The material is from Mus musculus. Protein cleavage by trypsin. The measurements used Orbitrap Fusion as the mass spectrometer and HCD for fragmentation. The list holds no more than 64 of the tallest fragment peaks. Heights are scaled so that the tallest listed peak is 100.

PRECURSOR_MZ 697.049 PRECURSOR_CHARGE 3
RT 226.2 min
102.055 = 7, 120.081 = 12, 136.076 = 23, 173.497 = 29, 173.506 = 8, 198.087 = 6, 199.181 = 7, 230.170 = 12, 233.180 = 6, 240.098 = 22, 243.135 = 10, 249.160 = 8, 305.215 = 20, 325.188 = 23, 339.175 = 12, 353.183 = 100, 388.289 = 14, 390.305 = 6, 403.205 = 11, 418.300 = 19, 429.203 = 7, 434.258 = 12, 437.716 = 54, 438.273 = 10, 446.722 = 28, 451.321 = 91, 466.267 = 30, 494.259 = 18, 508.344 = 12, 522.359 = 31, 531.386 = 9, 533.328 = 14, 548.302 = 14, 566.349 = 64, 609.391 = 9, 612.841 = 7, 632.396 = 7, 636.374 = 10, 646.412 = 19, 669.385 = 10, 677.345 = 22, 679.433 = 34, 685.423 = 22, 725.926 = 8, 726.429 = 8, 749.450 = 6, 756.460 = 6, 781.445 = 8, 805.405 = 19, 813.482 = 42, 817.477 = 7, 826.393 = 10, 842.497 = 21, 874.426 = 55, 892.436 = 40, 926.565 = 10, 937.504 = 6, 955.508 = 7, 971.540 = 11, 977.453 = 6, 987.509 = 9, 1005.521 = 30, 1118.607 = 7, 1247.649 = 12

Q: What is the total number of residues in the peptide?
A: It has 12 residues.

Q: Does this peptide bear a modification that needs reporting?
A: Yes. To be listed: a TMTpro tag on the N-terminus and a TMTpro tag on K12.

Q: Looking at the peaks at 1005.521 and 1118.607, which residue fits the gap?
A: The gap equals 113.086 and corresponds to leucine or isoleucine (L/I), which has a residue mass of 113.084.

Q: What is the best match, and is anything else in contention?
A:
1. [TMTpro]-ENEQSLLEYLDK[TMTpro] (prob. 99%)

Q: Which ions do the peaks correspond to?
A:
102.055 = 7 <imm E>, 120.081 = 12 <unknown>, 136.076 = 23 <imm Y>, 173.497 = 29 <unknown>, 173.506 = 8 <unknown>, 198.087 = 6 <unknown>, 199.181 = 7 <unknown>, 230.170 = 12 <unknown>, 233.180 = 6 <unknown>, 240.098 = 22 <unknown>, 243.135 = 10 <unknown>, 249.160 = 8 <unknown>, 305.215 = 20 <tag ion>, 325.188 = 23 <unknown>, 339.175 = 12 <unknown>, 353.183 = 100 <unknown>, 388.289 = 14 <unknown>, 390.305 = 6 <unknown>, 403.205 = 11 <unknown>, 418.300 = 19 <unknown>, 429.203 = 7 <unknown>, 434.258 = 12 <b1>, 437.716 = 54 <unknown>, 438.273 = 10 <unknown>, 446.722 = 28 <unknown>, 451.321 = 91 <y1>, 466.267 = 30 <unknown>, 494.259 = 18 <unknown>, 508.344 = 12 <unknown>, 522.359 = 31 <unknown>, 531.386 = 9 <unknown>, 533.328 = 14 <unknown>, 548.302 = 14 <b2>, 566.349 = 64 <y2>, 609.391 = 9 <unknown>, 612.841 = 7 <unknown>, 632.396 = 7 <unknown>, 636.374 = 10 <unknown>, 646.412 = 19 <unknown>, 669.385 = 10 <unknown>, 677.345 = 22 <b3>, 679.433 = 34 <y3>, 685.423 = 22 <unknown>, 725.926 = 8 <unknown>, 726.429 = 8 <unknown>, 749.450 = 6 <unknown>, 756.460 = 6 <unknown>, 781.445 = 8 <unknown>, 805.405 = 19 <b4>, 813.482 = 42 <unknown>, 817.477 = 7 <unknown>, 826.393 = 10 <unknown>, 842.497 = 21 <y4>, 874.426 = 55 <b5-H2O>, 892.436 = 40 <b5>, 926.565 = 10 <unknown>, 937.504 = 6 <unknown>, 955.508 = 7 <unknown>, 971.540 = 11 <y5>, 977.453 = 6 <unknown>, 987.509 = 9 <b6-H2O>, 1005.521 = 30 <b6>, 1118.607 = 7 <b7>, 1247.649 = 12 <b8>